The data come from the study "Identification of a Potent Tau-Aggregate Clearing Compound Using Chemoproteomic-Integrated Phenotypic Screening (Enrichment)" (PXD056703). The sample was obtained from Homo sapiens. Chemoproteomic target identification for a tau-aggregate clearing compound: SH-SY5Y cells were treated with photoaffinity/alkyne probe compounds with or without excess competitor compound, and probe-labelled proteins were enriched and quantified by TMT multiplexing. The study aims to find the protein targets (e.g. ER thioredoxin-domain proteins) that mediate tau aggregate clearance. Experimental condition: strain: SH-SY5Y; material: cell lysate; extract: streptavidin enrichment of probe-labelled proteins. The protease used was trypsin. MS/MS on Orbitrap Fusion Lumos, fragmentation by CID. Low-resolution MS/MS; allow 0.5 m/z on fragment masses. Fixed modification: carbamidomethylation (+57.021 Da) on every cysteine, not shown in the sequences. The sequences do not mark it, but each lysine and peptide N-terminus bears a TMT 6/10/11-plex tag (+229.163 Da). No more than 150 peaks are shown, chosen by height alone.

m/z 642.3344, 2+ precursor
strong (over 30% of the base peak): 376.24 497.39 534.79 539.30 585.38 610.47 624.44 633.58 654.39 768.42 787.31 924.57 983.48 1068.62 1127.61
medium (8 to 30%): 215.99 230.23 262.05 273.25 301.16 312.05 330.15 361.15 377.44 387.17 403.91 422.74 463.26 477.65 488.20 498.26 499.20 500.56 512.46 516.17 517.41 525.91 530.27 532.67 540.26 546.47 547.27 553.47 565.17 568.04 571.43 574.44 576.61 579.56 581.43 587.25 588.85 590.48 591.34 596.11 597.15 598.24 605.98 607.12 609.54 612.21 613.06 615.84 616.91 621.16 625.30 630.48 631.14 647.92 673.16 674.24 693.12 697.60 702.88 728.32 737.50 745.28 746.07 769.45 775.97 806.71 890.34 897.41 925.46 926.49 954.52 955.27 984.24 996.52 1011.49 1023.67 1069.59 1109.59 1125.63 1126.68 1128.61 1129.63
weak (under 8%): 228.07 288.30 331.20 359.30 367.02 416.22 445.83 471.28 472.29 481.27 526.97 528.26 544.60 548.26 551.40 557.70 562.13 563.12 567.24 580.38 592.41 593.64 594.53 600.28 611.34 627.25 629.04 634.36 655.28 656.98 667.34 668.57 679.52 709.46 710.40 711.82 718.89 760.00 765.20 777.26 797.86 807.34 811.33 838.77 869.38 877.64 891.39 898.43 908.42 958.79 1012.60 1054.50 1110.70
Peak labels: y2 +LR = 288.30, y3 +V = 387.17, y4 +C = 547.27, y5 +Y = 710.40, b1 +E = 359.30, b3 +SQ = 574.44, b4 +Y = 737.50, b5 +C = 897.41, b6 +V = 996.52, b7 +L = 1109.59, a3 = 546.47, parent-H2O^2 = 633.58, y4 13C = 548.26, b5 13C = 898.43, b7 13C = 1110.70
Plausible peptides:
  ESQYCVLR - highly likely
Modified residues: only the fixed ones | Monoisotopic mass: 1282.6543 Da | Matched intensity: 13% | Backbone bonds with an ion: 6 of 7 | From protein: Nesprin-2 (SYNE2, Q8WXH0) | Taxon: Homo sapiens | Measured neutral mass: 1282.654 Da